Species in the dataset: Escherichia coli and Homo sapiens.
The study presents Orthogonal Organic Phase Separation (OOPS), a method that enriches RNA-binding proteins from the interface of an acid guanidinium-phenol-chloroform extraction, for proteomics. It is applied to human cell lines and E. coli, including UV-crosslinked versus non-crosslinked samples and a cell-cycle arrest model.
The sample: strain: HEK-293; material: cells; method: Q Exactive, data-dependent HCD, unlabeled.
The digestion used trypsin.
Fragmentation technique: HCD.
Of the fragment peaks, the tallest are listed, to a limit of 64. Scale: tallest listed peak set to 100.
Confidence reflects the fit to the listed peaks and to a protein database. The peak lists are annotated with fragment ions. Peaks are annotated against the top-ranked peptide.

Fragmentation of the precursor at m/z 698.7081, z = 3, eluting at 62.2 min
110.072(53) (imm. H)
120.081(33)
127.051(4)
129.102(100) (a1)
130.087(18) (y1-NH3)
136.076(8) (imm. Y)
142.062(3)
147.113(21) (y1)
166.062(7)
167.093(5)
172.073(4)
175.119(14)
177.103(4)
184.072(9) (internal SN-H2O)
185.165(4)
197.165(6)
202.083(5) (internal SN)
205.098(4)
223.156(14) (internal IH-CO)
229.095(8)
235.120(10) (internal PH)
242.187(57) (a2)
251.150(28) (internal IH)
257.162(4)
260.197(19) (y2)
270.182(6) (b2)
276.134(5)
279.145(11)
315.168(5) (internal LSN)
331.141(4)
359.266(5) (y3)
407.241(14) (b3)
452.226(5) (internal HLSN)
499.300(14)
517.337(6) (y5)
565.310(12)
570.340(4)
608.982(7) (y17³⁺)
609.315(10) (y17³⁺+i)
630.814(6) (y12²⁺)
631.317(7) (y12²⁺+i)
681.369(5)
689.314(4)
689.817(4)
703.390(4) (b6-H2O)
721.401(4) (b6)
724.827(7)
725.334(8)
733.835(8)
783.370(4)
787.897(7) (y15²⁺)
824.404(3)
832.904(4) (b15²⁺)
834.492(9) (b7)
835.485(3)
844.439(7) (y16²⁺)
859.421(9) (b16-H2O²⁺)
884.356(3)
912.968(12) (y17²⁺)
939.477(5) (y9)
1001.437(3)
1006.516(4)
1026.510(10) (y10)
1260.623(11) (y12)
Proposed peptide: [+57.0215]-VIHLSNLPHSGYSDSAVLK
How sure: 0.70
Other contenders: something unlisted (0.30)